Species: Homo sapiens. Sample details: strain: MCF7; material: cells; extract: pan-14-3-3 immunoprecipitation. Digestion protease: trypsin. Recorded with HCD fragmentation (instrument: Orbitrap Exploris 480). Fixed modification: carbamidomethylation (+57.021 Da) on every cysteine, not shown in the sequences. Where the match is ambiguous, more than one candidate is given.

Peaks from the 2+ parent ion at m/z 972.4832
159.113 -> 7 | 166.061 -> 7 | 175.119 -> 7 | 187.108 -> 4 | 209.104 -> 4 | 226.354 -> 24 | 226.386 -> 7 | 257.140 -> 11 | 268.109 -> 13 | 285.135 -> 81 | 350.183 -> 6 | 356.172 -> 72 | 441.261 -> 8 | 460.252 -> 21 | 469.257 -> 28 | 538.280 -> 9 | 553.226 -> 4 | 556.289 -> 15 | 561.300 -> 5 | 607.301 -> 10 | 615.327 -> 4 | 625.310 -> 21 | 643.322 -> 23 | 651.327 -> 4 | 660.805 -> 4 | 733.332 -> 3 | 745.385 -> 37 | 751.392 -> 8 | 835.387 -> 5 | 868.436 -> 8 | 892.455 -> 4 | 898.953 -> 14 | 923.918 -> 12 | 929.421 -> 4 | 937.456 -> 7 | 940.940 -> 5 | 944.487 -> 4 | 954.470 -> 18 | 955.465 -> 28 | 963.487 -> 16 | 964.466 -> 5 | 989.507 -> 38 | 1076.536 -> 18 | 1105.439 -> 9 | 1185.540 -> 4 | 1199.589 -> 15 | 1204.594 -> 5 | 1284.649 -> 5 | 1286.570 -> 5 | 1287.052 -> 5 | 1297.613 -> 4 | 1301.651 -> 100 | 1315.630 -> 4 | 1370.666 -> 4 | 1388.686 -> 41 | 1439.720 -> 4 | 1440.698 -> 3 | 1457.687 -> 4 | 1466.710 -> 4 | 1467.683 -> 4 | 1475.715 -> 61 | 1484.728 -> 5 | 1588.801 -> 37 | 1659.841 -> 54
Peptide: FHALSSPQSPFPSTPTSR, probability 0.99
Calculated monoisotopic mass: 1942.9537 Da | Backbone bonds with an ion: 14 of 17 | Protein match: Signal-induced proliferation-associated 1-like protein 1 (SIPA1L1, O43166) | Position in protein: 1560-1577 | Species: Homo sapiens | Measured neutral mass: 1942.952 Da
Explained peaks:
y1+: 175.12
y4+: 460.25
y5+: 561.30
y7+: 745.39
y8+: 892.46
y9+: 989.51
y10+: 1076.54
y11+: 1204.59
y12+: 1301.65
y12++: 651.33
y13+: 1388.69
y14+: 1475.72
y15+: 1588.80
y16+: 1659.84
y17++: 898.95
b2+: 285.14
b3+: 356.17
b4+: 469.26
b5+: 556.29
b6+: 643.32
b8+: 868.44
b9+: 955.47
b11+: 1199.59
b14+: 1484.73
y13-H2O+: 1370.67
b5-H2O+: 538.28
b6-H2O+: 625.31
b9-H2O+: 937.46
b14-H2O+: 1466.71
b14-NH3+: 1467.68
a2+: 257.14
a4+: 441.26
a6+: 615.33
precursor-H2O++: 963.49
int(HA): 209.10